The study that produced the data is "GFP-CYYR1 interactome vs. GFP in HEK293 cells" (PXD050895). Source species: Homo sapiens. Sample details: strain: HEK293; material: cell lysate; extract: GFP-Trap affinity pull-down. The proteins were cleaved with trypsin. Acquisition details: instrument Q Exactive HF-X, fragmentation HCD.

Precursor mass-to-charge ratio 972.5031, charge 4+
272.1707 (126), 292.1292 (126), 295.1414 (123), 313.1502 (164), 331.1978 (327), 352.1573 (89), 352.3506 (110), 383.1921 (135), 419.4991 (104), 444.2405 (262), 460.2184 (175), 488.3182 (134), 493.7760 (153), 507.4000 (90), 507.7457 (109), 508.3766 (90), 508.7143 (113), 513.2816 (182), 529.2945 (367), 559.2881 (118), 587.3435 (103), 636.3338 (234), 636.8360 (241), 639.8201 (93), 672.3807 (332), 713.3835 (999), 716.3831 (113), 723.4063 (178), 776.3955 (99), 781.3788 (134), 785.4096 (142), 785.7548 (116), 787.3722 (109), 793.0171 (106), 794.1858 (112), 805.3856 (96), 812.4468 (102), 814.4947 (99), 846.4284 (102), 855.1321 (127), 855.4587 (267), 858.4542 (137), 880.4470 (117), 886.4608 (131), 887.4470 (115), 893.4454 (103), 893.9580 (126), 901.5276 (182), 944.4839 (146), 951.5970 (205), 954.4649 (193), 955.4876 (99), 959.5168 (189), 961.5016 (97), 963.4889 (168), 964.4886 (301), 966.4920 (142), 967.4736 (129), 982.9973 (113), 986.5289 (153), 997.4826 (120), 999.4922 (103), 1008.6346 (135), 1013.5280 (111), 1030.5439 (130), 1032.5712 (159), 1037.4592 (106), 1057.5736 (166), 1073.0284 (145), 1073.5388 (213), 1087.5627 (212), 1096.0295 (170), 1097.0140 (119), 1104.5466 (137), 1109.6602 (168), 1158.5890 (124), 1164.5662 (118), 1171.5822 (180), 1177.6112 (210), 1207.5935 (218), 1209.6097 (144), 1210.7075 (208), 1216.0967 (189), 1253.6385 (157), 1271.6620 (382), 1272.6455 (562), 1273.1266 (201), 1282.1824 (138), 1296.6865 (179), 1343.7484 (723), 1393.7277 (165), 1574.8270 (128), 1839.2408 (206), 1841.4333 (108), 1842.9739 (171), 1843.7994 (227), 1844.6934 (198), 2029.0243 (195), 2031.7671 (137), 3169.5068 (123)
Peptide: RVEQPLYGLDGSAAKEATEEQSALPTLMSVMLAKPR
Probability: 0.90
Calculated monoisotopic mass: 3885.9969 Da
Error: -3.5 ppm
Bond coverage: 13 of 35
Source protein: Serine/threonine-protein kinase tousled-like 2 (TLK2, Q86UE8)
Species: Homo sapiens
Observed mass: 3885.983 Da
Stretches of unproven order: R1-Q4, P5-L6, G8-L9, D10-A17, T18-E20, Q21-S22, P25-L27, V30-K34, P35-R36
Fragment annotation:
* 272.1707 = y2
* 814.4947 = y7
* 901.5276 = y8
* 1032.5712 = y9
* 1343.7484 = y12
* 672.3807 = y12 2+
* 944.4839 = y27 3+
* 513.2816 = b4
* 723.4063 = b6
* 886.4608 = b7
* 893.4454 = b17 2+
* 1073.0284 = b20 2+
* 787.3722 = b22 3+
* 1216.0967 = b23 2+
* 1272.6455 = b24 2+
* 999.4922 = b19-H2O 2+
* 1171.5822 = b22-H2O 2+
* 1207.5935 = b23-NH3 2+
* 1073.5388 = b20 2+ isotope